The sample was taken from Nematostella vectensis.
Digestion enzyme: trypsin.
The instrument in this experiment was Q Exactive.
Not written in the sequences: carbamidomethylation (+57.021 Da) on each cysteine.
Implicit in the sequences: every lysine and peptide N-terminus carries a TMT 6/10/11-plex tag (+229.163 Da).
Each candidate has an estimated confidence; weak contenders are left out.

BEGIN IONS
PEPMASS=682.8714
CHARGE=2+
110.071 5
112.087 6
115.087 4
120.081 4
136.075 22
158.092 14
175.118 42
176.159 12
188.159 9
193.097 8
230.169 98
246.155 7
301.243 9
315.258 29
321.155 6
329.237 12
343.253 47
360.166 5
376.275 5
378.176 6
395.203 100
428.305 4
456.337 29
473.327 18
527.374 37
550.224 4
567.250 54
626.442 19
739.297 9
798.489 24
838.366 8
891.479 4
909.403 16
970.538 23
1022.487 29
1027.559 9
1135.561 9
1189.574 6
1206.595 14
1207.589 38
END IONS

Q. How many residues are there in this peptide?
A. Length: 11 residues.

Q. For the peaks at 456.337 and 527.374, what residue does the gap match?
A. The separation is 71.037, consistent with alanine (A) at residue mass 71.037.

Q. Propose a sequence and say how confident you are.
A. ILAVGDGDGYR (confidence 0.99)

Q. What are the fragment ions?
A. y3 = 395.203, tag ion = 230.169, y5 = 567.250, b1 = 343.253, y1 = 175.118, b3 = 527.374, a1 = 315.258, y10 = 1022.487, b2 = 456.337, b6 = 798.489, b8 = 970.538, immonium Y = 136.075, b4 = 626.442, y9 = 909.403, y1-NH3 = 158.092, b9 = 1027.559, y7 = 739.297, y8 = 838.366, immonium R-NH3 = 112.087, y3-NH3 = 378.176, y2-NH3 = 321.155, y5-NH3 = 550.224

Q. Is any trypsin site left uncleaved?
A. No, none.